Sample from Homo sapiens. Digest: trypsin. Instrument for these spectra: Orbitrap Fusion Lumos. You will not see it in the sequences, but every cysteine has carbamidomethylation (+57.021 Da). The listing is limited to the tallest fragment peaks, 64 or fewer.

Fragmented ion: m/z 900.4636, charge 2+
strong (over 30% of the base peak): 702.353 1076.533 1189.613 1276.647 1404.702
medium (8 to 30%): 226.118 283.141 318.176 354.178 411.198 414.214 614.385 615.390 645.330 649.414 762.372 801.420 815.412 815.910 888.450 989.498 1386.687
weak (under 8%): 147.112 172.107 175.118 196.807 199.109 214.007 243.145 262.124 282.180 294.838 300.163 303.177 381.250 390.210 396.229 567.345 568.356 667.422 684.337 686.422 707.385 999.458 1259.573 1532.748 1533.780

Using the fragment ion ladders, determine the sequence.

The precursor at m/z 900.4636 with charge 2+ has a neutral mass of 1798.913 Da.

y series (read from the C-terminus; start 19.018, water plus a proton):
y1 175.118: +156.100 = R
y2 303.177: +128.059 = Q
y3 390.210: +87.033 = S
y ion 645.330: +255.120 = a gap (residues unknown)
y ion 702.353: +57.023 = G
y ion 801.420: +99.067 = V
y ion 888.450: +87.030 = S
y ion 989.498: +101.048 = T
y ion 1076.533: +87.035 = S
y ion 1189.613: +113.080 = L/I
y ion 1276.647: +87.034 = S
y ion 1404.702: +128.055 = Q
y ion 1532.748: +128.046 = Q
From the final y ion to the full peptide (MH+): 267.17 = a gap (residues unknown)

That gives [267.17]QQSLSTSVG[255.120]SQR; these steps do not settle the rest. Each L may be isoleucine.

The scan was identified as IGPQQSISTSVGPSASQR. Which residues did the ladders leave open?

267.17 Da is IGP, whose residues add up to 267.158.
255.120 Da is PSA, whose residues add up to 255.122.
Whole peptide: calculated 1798.917 Da, measured 1798.913.

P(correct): 99%
Identified fragments: y1+ 175.118, int(PQ) 226.118, int(GPQ) 283.141, y2+ 303.177, int(PQQ) 354.178, y3+ 390.210, int(GPQQ) 411.198, y6+ 645.330, y7-H2O+ 684.337, y7+ 702.353, y8+ 801.420, y16++ 815.412, y16++ iso1 815.910, y9+ 888.450, y10+ 989.498, y11+ 1076.533, y12+ 1189.613, y13+ 1276.647, y14-H2O+ 1386.687, y14+ 1404.702, y15+ 1532.748